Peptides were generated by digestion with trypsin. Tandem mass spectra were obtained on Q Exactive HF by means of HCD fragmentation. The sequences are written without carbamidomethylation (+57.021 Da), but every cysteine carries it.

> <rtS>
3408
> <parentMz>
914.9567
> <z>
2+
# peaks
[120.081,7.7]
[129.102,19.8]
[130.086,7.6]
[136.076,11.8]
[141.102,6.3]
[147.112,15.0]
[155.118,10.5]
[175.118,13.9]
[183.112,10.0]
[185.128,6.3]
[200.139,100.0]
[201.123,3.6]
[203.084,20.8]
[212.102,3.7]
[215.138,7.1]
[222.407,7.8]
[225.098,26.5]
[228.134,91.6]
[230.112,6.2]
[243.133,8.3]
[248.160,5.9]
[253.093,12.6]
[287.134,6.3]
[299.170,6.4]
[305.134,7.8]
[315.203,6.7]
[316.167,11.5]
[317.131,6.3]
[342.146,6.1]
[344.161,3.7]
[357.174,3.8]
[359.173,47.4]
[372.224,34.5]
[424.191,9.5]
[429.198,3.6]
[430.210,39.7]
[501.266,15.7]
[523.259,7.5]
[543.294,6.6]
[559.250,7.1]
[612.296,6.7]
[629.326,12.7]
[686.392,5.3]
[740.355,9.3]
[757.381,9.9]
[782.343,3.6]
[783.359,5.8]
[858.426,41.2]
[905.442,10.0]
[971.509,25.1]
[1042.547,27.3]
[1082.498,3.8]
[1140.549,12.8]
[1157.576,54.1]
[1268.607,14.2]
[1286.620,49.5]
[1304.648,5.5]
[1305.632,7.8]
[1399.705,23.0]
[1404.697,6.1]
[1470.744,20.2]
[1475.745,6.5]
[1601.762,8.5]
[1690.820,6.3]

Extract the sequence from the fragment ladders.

Precursor record: m/z 914.9567 | charge 2+ | neutral mass 1827.899 Da.

y series from the C-terminal end, starting value H2O + H+ (19.018):
y1 147.112: +128.094 = K
y3 315.203: +168.091 = tentatively A + P, order unknown
y4 372.224: +57.021 = G
y5 501.266: +129.042 = E
y6 629.326: +128.060 = Q
y7 757.381: +128.055 = Q
y8 858.426: +101.045 = T
y9 971.509: +113.083 = L/I
y10 1042.547: +71.038 = A
y11 1157.576: +115.029 = tentatively D
y12 1286.620: +129.044 = E
y13 1399.705: +113.085 = L/I
y14 1470.744: +71.039 = A
Spacing between the final y ion and MH+: 358.16 = a stretch that the mass alone does not identify

Starting from a proton (1.007), the b series reads from the N-terminus:
b2 228.134: +227.127 = tentatively A + R, or L/I + N, or Q + V, order unknown
b3 359.173: +131.039 = M
b4 430.210: +71.037 = A
b5 543.294: +113.084 = L/I

That gives [227.127]MALE[115.029]ALTQQEG[168.091]K; these steps do not settle the rest. Any L could be I.

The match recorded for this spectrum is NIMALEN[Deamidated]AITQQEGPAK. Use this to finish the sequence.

227.127 = NI (calculated 227.127)
115.029 = N[Deamidated] (calculated 115.027)
168.091 = PA (calculated 168.090)
Its calculated mass is 1827.904 Da, and the precursor gives 1827.899.

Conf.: 0.99
Fragment ions: 129.102 = y1-H2O, 130.086 = y1-NH3, 147.112 = y1, 185.128 = AL internal, 200.139 = a2, 201.123 = y2-NH3, 203.084 = MA internal, 212.102 = TQ-H2O internal, 215.138 = IT internal, 228.134 = b2, 230.112 = TQ internal, 243.133 = LE internal, 315.203 = y3, 316.167 = IMA internal, 342.146 = b3-NH3, 359.173 = b3, 372.224 = y4, 429.198 = ALEN[Deamidated] internal, 430.210 = b4, 501.266 = y5, 543.294 = b5, 612.296 = y6-NH3, 629.326 = y6, 740.355 = y7-NH3, 757.381 = y7, 858.426 = y8, 971.509 = y9, 1042.547 = y10, 1140.549 = y11-NH3, 1157.576 = y11, 1268.607 = y12-H2O, 1286.620 = y12, 1399.705 = y13, 1470.744 = y14, 1601.762 = y15